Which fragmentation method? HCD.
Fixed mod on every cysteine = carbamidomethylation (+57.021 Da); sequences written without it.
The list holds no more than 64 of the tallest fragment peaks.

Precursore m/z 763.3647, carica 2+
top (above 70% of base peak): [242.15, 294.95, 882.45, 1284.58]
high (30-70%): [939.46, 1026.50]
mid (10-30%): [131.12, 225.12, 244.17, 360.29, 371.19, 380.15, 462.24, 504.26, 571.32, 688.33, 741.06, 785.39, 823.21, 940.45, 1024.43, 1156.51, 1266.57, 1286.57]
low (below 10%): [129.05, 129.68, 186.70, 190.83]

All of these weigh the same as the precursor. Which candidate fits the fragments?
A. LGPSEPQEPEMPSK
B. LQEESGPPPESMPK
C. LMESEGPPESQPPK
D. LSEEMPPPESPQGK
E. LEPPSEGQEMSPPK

B

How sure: 99%
Ion assignments:
ion	m/z
y8	882.45
y12	1284.58
b2	242.15
y9	939.46
y10	1026.50
y2	244.17
y7	785.39
b2-NH3	225.12
y12-H2O	1266.57
y4	462.24
y6	688.33
b3	371.19